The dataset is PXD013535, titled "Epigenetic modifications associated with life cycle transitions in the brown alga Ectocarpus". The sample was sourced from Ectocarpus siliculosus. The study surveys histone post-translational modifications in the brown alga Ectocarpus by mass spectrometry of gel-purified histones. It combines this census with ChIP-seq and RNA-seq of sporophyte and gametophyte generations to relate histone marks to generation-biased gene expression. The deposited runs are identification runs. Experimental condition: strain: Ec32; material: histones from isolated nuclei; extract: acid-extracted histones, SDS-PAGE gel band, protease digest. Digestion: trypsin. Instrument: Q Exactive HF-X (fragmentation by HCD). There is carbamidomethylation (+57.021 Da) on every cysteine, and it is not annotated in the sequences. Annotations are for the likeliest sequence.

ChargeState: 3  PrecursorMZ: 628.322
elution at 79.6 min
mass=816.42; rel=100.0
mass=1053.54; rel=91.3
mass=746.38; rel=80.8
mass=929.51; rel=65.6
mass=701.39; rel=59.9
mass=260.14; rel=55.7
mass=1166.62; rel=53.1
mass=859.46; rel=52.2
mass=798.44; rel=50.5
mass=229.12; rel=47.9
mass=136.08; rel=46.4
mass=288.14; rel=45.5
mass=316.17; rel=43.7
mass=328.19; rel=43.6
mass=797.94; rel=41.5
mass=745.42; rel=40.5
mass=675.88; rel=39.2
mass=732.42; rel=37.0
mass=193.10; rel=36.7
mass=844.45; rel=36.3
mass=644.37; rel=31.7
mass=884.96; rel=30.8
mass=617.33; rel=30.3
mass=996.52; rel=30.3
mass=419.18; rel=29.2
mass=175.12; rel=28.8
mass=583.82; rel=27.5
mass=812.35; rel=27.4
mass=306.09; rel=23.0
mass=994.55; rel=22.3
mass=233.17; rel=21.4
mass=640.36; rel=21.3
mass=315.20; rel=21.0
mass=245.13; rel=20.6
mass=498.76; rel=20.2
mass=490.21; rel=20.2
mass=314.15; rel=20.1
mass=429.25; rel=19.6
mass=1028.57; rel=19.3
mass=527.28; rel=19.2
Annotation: [(175.12, "y(1) +R"), (644.37, "y(5)"), (745.42, "y(6) +T"), (193.10, "a(2)"), (136.08, "immonium Y")]
Top candidate: GYSVYTPEQLTEVLQR (toss-up, 60%)
Neutral mass: 1881.944 Da
Likely co-fragmented peptide: LDVLDGLENIR (2+, m/z 628.85): b(2) 229.12, b(3) 328.19, y(6) 701.39, y(7) 816.42, y(8) 929.51, y(9) 1028.57